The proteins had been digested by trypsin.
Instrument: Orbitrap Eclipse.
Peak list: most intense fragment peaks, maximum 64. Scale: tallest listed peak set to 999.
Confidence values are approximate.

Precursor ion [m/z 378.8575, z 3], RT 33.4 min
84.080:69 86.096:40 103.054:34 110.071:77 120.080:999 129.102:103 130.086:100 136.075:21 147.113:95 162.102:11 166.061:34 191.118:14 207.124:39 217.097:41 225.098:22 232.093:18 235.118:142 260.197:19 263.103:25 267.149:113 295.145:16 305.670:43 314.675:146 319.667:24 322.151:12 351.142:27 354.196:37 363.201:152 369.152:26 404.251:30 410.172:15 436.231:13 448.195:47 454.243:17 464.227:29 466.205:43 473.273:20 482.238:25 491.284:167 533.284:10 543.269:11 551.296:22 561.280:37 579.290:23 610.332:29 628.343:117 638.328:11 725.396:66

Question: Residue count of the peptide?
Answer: Residues: 10.

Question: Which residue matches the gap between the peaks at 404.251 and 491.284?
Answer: Spacing 87.033 -> serine (S), residue mass 87.032.

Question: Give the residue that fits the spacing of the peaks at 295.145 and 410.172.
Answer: The spacing comes out at 115.027. That corresponds to aspartate (D), residue mass 115.027.

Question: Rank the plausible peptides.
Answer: FFDPHSGSIK
Certainty: 99%
Could also be: none in contention

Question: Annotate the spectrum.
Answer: 120.08 is Imm-F | 491.28 is y5+ | 363.20 is y7++ | 314.68 is y6++ | 235.12 is int. PH | 628.34 is y6+ | 267.15 is a2+ | 129.10 is y1-H2O+ | 130.09 is y1-NH3+ | 147.11 is y1+ | 110.07 is Imm-H | 84.08 is Imm-K-NH3 | 725.40 is y7+ | 466.21 is int. PHSGS | 305.67 is y6-H2O++ | 86.10 is Imm-L/I | 207.12 is int. PH-CO | 354.20 is y7-H2O++ | 404.25 is y4+ | 610.33 is y6-H2O+ | 369.15 is int. HSGS | 263.10 is int. FD | 579.29 is int. PHSGSI | 225.10 is int. HS | 473.27 is y5-H2O+ | 260.20 is y2+ | 232.09 is int. SGS | 295.15 is b2+ | 410.17 is b3+ | 322.15 is int. PHS

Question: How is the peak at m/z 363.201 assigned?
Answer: The m/z 363.201 peak is y7++, meaning the last 7 residues (PHSGSIK), charge 2+.

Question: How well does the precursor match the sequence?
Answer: The mass error is +0.1 ppm, as the calculated m/z is 378.8575.

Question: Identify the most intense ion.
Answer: m/z 120.080 is assigned as Imm-F, that is, the immonium ion of phenylalanine.